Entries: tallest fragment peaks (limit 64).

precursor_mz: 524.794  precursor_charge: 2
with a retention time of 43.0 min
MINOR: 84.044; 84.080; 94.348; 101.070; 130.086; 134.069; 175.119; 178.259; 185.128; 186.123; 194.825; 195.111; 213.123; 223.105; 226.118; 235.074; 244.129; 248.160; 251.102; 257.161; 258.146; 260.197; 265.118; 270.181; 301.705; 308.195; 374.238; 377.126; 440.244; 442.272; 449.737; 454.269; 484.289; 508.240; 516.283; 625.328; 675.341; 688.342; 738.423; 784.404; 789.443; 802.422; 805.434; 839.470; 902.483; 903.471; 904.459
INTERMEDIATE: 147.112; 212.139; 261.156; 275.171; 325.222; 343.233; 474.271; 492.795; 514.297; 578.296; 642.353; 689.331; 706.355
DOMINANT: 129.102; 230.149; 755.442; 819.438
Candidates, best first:
1. TKLQGM[Oxidation]LNK, probability 0.99
PTMs: oxidation on M6
Elemental formula: C44H81N13O14S
Theoretical neutral mass: 1047.5747 Da
Share of listed intensity explained: 77%
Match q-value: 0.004
Precursor neutral mass: 1047.573 Da
Order not shown by the fragments: G5-M6
Assignments: [(147.112, "y(1)"), (261.156, "y(2)"), (374.238, "y(3)"), (578.296, "y(5)"), (706.355, "y(6)"), (819.438, "y(7)"), (474.271, "y(8)²⁺"), (230.149, "b(2)"), (343.233, "b(3)"), (675.341, "b(6)"), (902.483, "b(8)"), (129.102, "y(1)-H2O"), (130.086, "y(1)-NH3"), (244.129, "y(2)-NH3"), (514.297, "y(5)-CH4SO"), (642.353, "y(6)-CH4SO"), (689.331, "y(6)-NH3"), (755.442, "y(7)-CH4SO"), (802.422, "y(7)-NH3"), (442.272, "y(8)-CH4SO²⁺"), (212.139, "b(2)-H2O"), (213.123, "b(2)-NH3"), (325.222, "b(3)-H2O"), (454.269, "b(4)-NH3"), (492.795, "prec-CH4SO²⁺"), (516.283, "prec-NH3²⁺"), (84.044, "immonium Q-NH3"), (84.080, "immonium K-NH3"), (101.070, "immonium Q")]

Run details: Recorded for this sample: organism: Saccharomyces cerevisiae. The peptides come from proteins digested with trypsin. Tandem mass spectra were obtained by HCD.